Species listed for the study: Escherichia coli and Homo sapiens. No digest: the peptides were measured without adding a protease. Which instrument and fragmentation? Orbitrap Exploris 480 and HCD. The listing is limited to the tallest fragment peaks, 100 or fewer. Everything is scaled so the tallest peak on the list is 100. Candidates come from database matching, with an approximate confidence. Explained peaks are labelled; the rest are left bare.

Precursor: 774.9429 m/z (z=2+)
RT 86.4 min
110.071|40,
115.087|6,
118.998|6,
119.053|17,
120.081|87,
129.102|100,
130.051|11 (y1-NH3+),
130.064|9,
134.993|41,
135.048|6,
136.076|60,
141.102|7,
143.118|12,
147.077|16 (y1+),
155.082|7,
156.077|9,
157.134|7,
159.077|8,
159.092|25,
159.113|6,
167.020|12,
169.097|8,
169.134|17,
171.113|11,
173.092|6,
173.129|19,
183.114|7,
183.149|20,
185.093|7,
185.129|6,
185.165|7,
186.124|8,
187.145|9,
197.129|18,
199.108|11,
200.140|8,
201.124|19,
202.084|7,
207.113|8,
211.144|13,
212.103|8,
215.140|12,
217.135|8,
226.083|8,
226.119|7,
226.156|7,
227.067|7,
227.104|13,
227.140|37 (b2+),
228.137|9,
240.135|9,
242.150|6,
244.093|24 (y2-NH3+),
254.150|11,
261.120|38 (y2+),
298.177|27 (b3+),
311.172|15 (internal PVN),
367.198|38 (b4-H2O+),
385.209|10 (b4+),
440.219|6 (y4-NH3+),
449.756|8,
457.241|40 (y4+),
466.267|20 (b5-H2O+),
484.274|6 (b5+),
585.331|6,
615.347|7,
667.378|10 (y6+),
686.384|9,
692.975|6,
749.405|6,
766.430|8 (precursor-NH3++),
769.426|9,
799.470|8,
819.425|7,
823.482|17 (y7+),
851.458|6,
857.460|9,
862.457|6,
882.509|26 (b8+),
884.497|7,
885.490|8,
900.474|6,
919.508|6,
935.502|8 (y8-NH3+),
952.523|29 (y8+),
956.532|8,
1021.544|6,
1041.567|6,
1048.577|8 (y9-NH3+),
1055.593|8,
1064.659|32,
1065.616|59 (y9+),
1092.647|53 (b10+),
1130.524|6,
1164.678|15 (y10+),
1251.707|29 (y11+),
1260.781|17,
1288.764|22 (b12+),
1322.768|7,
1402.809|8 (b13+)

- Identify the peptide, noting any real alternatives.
  (ac)-ALASVLERPLPVNQ
How sure: almost certain